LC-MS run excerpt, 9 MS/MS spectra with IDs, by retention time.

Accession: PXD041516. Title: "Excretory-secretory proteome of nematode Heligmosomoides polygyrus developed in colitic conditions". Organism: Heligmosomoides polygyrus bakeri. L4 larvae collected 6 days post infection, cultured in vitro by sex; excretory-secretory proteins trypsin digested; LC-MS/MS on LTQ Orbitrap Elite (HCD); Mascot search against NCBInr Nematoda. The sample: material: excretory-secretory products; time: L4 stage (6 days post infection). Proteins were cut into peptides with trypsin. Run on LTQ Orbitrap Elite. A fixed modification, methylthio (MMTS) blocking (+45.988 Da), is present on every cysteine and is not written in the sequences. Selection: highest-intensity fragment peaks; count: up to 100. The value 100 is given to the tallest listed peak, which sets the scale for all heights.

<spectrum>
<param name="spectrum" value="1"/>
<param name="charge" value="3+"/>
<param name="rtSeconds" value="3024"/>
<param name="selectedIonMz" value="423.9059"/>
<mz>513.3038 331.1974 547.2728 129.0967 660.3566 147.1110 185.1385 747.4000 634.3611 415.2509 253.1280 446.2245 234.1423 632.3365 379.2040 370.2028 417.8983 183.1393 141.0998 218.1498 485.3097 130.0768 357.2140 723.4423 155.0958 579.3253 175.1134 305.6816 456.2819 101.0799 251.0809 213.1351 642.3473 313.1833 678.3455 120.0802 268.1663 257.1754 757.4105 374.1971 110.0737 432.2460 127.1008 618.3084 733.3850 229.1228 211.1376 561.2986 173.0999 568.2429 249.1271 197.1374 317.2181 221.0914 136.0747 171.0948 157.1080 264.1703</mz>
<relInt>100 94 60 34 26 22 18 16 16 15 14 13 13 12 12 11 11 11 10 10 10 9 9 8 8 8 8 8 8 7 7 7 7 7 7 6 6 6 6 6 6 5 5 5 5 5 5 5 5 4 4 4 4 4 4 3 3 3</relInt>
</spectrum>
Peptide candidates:
1) KVEVGPLTDPSK 0.99
Annotated peaks:
147.1110 → y1
234.1423 → y2
268.1663 → internal-GPL
305.6816 → b6++
313.1833 → y3-H2O
331.1974 → y3
357.2140 → b3
370.2028 → y7-H2O++
379.2040 → y7++
446.2245 → y4
456.2819 → b4
485.3097 → a5
513.3038 → b5
547.2728 → y5
642.3473 → y6-H2O
660.3566 → y6
723.4423 → b7
757.4105 → y7

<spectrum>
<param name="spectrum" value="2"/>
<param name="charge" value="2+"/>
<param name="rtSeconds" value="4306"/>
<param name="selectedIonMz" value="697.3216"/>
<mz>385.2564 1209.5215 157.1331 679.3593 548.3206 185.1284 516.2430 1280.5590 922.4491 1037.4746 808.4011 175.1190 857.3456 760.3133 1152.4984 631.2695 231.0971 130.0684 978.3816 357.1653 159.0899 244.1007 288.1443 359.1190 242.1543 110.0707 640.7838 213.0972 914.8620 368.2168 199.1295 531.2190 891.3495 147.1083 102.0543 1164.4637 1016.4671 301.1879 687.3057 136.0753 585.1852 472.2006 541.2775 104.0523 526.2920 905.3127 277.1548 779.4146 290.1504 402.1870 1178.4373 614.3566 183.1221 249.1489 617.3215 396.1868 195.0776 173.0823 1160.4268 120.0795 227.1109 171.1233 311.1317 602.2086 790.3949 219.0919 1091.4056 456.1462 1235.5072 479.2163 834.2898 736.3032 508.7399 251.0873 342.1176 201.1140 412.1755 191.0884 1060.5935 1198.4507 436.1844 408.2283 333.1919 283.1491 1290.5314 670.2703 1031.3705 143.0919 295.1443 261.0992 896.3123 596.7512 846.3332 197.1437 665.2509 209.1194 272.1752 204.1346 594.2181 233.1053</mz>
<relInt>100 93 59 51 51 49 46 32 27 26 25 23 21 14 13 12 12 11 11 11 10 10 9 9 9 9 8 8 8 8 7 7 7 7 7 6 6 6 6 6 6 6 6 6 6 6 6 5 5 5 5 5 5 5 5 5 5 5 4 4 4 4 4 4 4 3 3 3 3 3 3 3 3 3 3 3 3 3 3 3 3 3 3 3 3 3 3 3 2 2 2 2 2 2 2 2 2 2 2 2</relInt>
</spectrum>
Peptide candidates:
1) LAGDDNEMYPIR 0.99
Annotated peaks:
102.0543 → immonium E
104.0523 → immonium M
136.0753 → immonium Y
157.1331 → a2
175.1190 → y1
185.1284 → b2
359.1190 → internal-DNE
385.2564 → y3
472.2006 → b5
548.3206 → y4
596.7512 → y10-NH3++
640.7838 → y11++
679.3593 → y5
790.3949 → y6-H2O
808.4011 → y6
846.3332 → b8
922.4491 → y7
1037.4746 → y8
1152.4984 → y9
1209.5215 → y10
1280.5590 → y11
Looks chimeric with: EEDPEDHAWSMEDPEDR, 3+, precursor 696.27. Ions: y4 516.2430, y5 631.2695, y6 760.3133, y7 891.3495, y8 978.3816, y9 1164.4637, y10 1235.5072

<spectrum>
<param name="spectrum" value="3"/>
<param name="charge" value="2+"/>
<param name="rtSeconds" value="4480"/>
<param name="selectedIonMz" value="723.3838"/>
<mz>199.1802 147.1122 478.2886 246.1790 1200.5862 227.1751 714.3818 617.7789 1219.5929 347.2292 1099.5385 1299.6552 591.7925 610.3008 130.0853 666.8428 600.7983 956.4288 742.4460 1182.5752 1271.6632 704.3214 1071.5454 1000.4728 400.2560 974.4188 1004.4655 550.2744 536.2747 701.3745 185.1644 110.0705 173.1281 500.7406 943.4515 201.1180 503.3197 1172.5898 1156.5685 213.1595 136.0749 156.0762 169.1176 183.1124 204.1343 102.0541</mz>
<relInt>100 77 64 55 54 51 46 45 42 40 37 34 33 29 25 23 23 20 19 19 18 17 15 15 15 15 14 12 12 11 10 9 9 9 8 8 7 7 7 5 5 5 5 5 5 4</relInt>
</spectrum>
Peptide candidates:
1) LICDGRPAAGVTVK 0.99
Annotated peaks:
130.0853 → y1-NH3
147.1122 → y1
199.1802 → a2
227.1751 → b2
246.1790 → y2
347.2292 → y3
478.2886 → y10++
500.7406 → b10++
503.3197 → y5
550.2744 → b11++
591.7925 → b12-H2O++
600.7983 → b12++
610.3008 → y12++
666.8428 → y13++
704.3214 → b6
714.3818 → p-H2O++
742.4460 → y8
943.4515 → b9
1000.4728 → b10
1071.5454 → a11
1099.5385 → b11
1172.5898 → a12
1182.5752 → b12-H2O
1200.5862 → b12
1219.5929 → y12
1271.6632 → a13
1299.6552 → b13

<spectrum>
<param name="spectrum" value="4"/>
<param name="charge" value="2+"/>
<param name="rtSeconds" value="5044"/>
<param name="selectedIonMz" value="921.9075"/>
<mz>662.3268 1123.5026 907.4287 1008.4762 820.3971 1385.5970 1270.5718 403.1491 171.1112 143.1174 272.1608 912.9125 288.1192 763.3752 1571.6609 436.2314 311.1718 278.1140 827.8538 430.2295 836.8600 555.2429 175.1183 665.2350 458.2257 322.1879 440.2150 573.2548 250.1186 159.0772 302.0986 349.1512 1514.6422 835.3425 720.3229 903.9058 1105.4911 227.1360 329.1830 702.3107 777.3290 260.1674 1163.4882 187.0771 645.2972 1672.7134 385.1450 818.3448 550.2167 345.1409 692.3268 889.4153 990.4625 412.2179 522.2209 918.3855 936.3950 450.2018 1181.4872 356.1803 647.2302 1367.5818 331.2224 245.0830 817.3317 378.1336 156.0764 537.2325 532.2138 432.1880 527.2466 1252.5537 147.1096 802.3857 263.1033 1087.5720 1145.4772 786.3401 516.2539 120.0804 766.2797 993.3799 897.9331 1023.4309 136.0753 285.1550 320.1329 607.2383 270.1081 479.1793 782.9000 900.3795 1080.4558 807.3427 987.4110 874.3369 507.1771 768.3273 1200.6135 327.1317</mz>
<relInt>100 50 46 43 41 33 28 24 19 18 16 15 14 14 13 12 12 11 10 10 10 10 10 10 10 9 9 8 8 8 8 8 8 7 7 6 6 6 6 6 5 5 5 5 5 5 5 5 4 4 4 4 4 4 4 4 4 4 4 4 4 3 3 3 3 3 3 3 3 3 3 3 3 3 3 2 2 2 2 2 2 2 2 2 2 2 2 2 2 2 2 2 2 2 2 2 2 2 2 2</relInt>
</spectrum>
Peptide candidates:
1) GLTGEDFDTSGTPENFR 0.99
Annotated peaks:
120.0804 → immonium F
143.1174 → a2
159.0772 → internal-TG
171.1112 → b2
175.1183 → y1
263.1033 → internal-DF
270.1081 → internal-TGE-H2O
272.1608 → b3
288.1192 → internal-TGE
302.0986 → internal-GED
311.1718 → b4-H2O
322.1879 → y2
329.1830 → b4
403.1491 → internal-TGED
430.2295 → a5
436.2314 → y3
440.2150 → b5-H2O
458.2257 → b5
479.1793 → internal-DFDT
507.1771 → internal-EDFD
555.2429 → b6-H2O
573.2548 → b6
645.2972 → y5-NH3
662.3268 → y5
692.3268 → a7
702.3107 → b7-H2O
720.3229 → b7
763.3752 → y6
777.3290 → y14-H2O++
786.3401 → y14++
802.3857 → y7-H2O
817.3317 → b8-H2O
820.3971 → y7
827.8538 → y15-H2O++
835.3425 → b8
836.8600 → y15++
889.4153 → y8-H2O
907.4287 → y8
912.9125 → p-H2O++
918.3855 → b9-H2O
936.3950 → b9
990.4625 → y9-H2O
1008.4762 → y9
1023.4309 → b10
1080.4558 → b11
1105.4911 → y10-H2O
1123.5026 → y10
1163.4882 → b12-H2O
1181.4872 → b12
1252.5537 → y11-H2O
1270.5718 → y11
1367.5818 → y12-H2O
1385.5970 → y12
1514.6422 → y13
1571.6609 → y14
1672.7134 → y15

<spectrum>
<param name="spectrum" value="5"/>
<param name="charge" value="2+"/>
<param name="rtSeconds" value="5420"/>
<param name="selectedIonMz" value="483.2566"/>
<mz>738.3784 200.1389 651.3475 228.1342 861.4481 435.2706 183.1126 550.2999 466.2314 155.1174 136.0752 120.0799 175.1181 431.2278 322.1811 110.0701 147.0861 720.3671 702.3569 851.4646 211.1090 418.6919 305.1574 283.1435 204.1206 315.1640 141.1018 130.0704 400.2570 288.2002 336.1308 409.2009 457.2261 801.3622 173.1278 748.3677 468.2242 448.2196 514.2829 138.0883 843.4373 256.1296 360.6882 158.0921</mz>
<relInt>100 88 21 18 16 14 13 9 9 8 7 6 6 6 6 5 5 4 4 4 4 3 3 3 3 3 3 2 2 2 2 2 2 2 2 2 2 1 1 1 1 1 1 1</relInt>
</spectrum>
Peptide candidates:
1) NLSTDLFR 0.99
Annotated peaks:
120.0799 → immonium F
158.0921 → y1-NH3
175.1181 → y1
200.1389 → a2
211.1090 → b2-NH3
228.1342 → b2
305.1574 → y2-NH3
315.1640 → b3
322.1811 → y2
360.6882 → y6-H2O++
435.2706 → y3
550.2999 → y4
651.3475 → y5
720.3671 → y6-H2O
738.3784 → y6
851.4646 → y7

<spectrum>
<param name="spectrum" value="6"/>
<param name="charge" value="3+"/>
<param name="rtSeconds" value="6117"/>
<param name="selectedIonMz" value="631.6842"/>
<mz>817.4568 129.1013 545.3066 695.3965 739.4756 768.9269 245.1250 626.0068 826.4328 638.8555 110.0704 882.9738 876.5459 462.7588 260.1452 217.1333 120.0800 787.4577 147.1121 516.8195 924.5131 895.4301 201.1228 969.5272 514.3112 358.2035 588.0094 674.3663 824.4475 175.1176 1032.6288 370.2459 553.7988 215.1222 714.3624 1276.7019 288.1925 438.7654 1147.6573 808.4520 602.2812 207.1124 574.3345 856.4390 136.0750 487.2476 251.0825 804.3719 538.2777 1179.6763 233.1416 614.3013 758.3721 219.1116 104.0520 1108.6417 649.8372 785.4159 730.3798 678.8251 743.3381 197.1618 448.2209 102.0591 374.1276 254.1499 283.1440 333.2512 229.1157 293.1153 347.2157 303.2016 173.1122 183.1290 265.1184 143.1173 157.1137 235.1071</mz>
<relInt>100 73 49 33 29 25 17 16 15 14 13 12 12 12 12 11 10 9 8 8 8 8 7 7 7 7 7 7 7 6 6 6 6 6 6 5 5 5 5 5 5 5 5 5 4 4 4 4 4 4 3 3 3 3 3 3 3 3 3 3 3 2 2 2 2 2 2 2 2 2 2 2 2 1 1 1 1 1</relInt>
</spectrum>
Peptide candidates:
1) MKPFIEDGVHPQLLIR 0.99
Annotated peaks:
104.0520 → immonium M
110.0704 → immonium H
120.0800 → immonium F
175.1176 → y1
260.1452 → b2
370.2459 → y6++
516.8195 → y9++
545.3066 → y14+++
574.3345 → y10++
588.0094 → y15+++
602.2812 → internal-PFIED
626.0068 → p-NH3+++
638.8555 → y11++
695.3965 → y12++
739.4756 → y6
768.9269 → y13++
808.4520 → y14-H2O++
817.4568 → y14++
876.5459 → y7
1032.6288 → y9
1147.6573 → y10
1276.7019 → y11

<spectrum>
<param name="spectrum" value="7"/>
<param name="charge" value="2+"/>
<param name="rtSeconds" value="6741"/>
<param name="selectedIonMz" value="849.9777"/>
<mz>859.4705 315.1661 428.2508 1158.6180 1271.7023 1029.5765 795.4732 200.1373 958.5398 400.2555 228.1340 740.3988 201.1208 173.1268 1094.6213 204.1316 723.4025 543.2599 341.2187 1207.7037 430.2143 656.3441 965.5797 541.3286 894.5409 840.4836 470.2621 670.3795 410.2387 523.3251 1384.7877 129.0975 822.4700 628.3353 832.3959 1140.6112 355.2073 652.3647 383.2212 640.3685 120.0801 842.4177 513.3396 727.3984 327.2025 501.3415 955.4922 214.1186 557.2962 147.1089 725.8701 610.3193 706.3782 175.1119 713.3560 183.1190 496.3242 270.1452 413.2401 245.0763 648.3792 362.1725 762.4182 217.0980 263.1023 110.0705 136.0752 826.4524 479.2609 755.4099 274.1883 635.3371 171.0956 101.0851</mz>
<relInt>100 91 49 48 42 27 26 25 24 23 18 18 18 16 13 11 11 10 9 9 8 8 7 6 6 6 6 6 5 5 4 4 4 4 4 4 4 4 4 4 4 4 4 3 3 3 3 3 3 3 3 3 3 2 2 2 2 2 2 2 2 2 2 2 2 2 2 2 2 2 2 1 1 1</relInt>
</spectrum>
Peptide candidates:
1) TVNIIEAVPNM[Oxidation]ALLGK 0.99
Annotated peaks:
173.1268 → a2
200.1373 → internal-NI-CO
201.1208 → b2
204.1316 → y2
214.1186 → internal-VN
228.1340 → internal-NI
315.1661 → b3
327.2025 → internal-VNI
341.2187 → internal-NII
400.2555 → a4
410.2387 → b4-H2O
413.2401 → internal-IEAV
428.2508 → b4
470.2621 → internal-NIIE
501.3415 → y5
523.3251 → b5-H2O
543.2599 → internal-PNM[Oxidation]AL
648.3792 → y6
652.3647 → b6-H2O
656.3441 → internal-PNM[Oxidation]ALL
670.3795 → b6
723.4025 → b7-H2O
762.4182 → y7
795.4732 → y8-CH4SO
822.4700 → b8-H2O
840.4836 → b8
859.4705 → y8
894.5409 → y9-CH4SO
958.5398 → y9
965.5797 → y10-CH4SO
1029.5765 → y10
1094.6213 → y11-CH4SO
1140.6112 → y11-H2O
1158.6180 → y11
1207.7037 → y12-CH4SO
1271.7023 → y12
1384.7877 → y13

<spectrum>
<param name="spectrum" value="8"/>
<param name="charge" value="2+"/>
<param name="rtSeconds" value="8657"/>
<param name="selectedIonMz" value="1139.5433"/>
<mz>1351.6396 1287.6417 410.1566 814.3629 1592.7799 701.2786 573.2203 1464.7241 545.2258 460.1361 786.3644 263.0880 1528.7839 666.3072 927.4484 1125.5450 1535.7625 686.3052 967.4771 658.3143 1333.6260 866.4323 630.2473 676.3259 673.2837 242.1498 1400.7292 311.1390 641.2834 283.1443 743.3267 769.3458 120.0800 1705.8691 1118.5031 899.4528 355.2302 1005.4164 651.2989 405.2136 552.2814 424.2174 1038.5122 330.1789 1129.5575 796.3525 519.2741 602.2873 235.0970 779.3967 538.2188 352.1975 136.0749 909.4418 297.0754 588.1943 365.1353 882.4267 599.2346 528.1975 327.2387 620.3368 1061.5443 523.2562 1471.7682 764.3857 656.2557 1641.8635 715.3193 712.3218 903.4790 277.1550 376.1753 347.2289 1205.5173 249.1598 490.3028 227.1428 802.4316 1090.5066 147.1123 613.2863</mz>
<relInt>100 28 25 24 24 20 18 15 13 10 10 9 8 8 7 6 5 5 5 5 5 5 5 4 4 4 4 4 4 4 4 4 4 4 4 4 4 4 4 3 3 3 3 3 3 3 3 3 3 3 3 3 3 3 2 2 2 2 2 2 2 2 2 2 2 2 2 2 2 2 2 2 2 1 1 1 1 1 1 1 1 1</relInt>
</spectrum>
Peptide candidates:
1) LCFYIGALPESATSIM[Oxidation]GDISK 0.99
Annotated peaks:
120.0800 → immonium F
136.0749 → immonium Y
147.1123 → y1
242.1498 → internal-IGA
249.1598 → internal-YI-CO
263.0880 → b2
277.1550 → internal-YI
283.1443 → internal-FY-CO
311.1390 → internal-FY
347.2289 → y3
405.2136 → internal-YIGA
410.1566 → b3
460.1361 → internal-CFY
519.2741 → y5
545.2258 → a4
573.2203 → b4
666.3072 → y6
676.3259 → y13++
686.3052 → b5
743.3267 → b6
779.3967 → y7
786.3644 → a7
796.3525 → b7-H2O
802.4316 → y8-CH4SO
814.3629 → b7
866.4323 → y8
899.4528 → a8
903.4790 → y9-CH4SO
909.4418 → b8-H2O
927.4484 → b8
967.4771 → y9
1038.5122 → y10
1061.5443 → y11-CH4SO
1125.5450 → y11
1287.6417 → y13-CH4SO
1333.6260 → y13-H2O
1351.6396 → y13
1400.7292 → y14-CH4SO
1464.7241 → y14
1471.7682 → y15-CH4SO
1528.7839 → y16-CH4SO
1535.7625 → y15
1592.7799 → y16
1641.8635 → y17-CH4SO
1705.8691 → y17

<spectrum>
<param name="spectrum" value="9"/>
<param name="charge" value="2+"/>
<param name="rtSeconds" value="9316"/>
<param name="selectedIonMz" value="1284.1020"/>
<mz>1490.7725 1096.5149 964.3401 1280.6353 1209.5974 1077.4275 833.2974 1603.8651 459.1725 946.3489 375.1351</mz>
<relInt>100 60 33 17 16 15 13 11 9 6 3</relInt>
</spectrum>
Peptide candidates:
1) DVEDMENMLPIALPSSSELSDFK 0.90
Annotated peaks:
375.1351 → internal-MEN
459.1725 → b4
833.2974 → b7
964.3401 → b8
1077.4275 → b9
1096.5149 → y10
1209.5974 → y11
1280.6353 → y12
1490.7725 → y14
1603.8651 → y15